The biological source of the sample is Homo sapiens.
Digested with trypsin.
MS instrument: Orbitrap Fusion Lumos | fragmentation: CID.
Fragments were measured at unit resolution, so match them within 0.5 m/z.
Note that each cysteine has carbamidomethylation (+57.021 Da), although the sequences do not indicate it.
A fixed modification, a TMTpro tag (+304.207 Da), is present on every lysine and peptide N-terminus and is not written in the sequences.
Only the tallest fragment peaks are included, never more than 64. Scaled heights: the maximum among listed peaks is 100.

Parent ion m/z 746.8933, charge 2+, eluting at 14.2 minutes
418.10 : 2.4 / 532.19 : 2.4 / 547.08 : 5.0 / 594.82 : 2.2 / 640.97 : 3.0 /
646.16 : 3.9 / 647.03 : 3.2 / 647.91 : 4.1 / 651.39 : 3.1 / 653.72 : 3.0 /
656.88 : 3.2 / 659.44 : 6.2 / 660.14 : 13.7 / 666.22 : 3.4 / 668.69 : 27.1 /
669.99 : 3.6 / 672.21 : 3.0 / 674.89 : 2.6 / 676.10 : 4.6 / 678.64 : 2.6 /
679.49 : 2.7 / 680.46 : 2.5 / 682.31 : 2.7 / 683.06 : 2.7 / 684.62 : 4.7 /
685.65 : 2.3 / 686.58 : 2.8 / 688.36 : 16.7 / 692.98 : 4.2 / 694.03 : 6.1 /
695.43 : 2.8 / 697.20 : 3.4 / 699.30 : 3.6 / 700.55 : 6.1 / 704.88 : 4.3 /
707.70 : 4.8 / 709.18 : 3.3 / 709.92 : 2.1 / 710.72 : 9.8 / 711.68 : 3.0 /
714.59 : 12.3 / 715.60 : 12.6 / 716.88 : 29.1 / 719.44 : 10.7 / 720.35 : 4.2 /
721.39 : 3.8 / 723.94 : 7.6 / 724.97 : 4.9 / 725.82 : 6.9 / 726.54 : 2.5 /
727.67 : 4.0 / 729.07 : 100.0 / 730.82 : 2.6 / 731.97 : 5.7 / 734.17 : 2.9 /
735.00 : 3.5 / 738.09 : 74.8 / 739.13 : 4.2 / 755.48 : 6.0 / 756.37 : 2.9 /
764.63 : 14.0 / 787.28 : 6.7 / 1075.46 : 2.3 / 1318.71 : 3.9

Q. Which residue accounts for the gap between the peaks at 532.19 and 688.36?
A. A difference of 156.17 is observed; it matches arginine (R), residue mass 156.10.

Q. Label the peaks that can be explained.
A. 418.10 y3, 532.19 b2, 547.08 y4, 660.14 a3 or b8(2+), 676.10 y5, 688.36 b3, 738.09 parent-H2O(2+), 787.28 y6-H2O, 1075.46 b6, 1318.71 b8

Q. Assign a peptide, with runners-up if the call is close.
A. ARREEEENR, probability 98%